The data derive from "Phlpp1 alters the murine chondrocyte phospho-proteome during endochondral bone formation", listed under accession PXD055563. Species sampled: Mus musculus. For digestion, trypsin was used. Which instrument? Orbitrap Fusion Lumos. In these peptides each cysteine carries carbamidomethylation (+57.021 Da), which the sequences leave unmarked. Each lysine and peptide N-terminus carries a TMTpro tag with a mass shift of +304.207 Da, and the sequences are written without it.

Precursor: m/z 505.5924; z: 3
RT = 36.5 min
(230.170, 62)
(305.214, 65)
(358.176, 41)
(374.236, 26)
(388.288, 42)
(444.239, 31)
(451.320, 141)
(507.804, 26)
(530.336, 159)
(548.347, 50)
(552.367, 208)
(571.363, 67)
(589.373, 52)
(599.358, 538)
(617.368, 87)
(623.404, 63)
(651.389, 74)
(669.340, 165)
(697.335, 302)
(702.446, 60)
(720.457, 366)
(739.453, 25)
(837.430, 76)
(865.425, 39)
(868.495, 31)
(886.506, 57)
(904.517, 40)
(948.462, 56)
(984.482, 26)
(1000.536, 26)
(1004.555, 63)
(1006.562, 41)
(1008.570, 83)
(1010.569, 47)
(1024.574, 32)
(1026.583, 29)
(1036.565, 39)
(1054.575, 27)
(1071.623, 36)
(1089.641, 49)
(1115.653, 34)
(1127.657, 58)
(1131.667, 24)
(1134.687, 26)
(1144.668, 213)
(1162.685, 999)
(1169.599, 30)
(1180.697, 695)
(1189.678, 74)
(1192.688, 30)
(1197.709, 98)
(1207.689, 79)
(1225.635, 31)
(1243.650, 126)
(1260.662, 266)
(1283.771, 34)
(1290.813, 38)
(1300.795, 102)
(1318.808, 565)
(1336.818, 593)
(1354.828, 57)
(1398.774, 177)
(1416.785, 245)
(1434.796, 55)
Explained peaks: 451.320 y1 +K, 552.367 y2 +T, 623.404 y3 +A, 720.457 y4 +P, 702.446 y4-H2O, 530.336 b2-H3PO4, 697.335 b3-H3PO4, 865.425 b5-H3PO4, 305.214 tag ion
Plausible peptides:
* S[Phospho]RS[Phospho]PATK (99%)
Modifications: phosphorylation on S1 and phosphorylation on S3
Elemental formula: C46[13C]14H107N13[15N]4O23P2
Precursor error: +0.1 ppm
Share of listed intensity explained: 17%
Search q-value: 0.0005
From protein: Serine/arginine repetitive matrix protein 2 (Srrm2, Q8BTI8)
Species: Mus musculus
Measured neutral mass: 1513.755 Da
Residues whose order the peaks leave open: S1-S3